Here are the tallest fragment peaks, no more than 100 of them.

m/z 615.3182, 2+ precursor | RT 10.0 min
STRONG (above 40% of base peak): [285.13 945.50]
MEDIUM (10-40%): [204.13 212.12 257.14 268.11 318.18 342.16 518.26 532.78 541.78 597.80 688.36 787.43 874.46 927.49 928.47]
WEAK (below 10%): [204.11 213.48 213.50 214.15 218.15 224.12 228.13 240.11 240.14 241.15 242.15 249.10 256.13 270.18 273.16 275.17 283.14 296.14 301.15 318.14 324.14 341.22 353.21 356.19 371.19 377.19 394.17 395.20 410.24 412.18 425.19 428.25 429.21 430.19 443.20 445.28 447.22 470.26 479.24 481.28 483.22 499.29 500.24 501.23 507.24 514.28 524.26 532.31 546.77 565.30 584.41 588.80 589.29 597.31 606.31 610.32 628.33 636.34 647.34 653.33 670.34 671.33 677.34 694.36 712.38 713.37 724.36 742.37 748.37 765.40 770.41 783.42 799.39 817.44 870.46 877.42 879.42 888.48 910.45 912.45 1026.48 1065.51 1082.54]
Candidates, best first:
1. FHGTVK(ac)AENGK - high
Elemental formula: C54H84N16O17; Calculated monoisotopic mass: 1228.6200 Da; Precursor mass error: +1.5 ppm; Matched intensity: 69%
Peak labels: 204.13 y2, 214.15 internal K(ac)A-CO, 242.15 internal K(ac)A, 257.14 a2, 270.18 internal VK(ac), 285.13 b2, 296.14 internal HGT, 301.15 y3-NH3, 318.18 y3, 324.14 b3-H2O, 341.22 internal VK(ac)A, 342.16 b3, 371.19 internal K(ac)AE, 395.20 internal HGTV, 425.19 b4-H2O, 429.21 y4-H2O, 430.19 y4-NH3, 443.20 b4, 447.22 y4, 500.24 y5-H2O, 501.23 y5-NH3, 518.26 y5, 524.26 b5-H2O, 532.78 y10-H2O^2+, 541.78 y10^2+, 606.31 prec-H2O^2+, 670.34 y6-H2O, 671.33 y6-NH3, 688.36 y6, 694.36 b6-H2O, 712.38 b6, 765.40 b7-H2O, 770.41 y7-NH3, 783.42 b7, 787.43 y7, 870.46 y8-H2O, 888.48 y8, 912.45 b8, 927.49 y9-H2O, 928.47 y9-NH3, 945.50 y9, 1026.48 b9, 1065.51 b10-H2O, 1082.54 y10

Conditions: Sample species: Homo sapiens. Sample conditions: strain: HepG2; material: cells; health: hepatoblastoma; genotype: wild type; extract: lysine acetylation peptide enrichment (pan anti-Kac). Protein digestion was performed with trypsin. MS2 spectra: HCD, acquired on Q Exactive HF.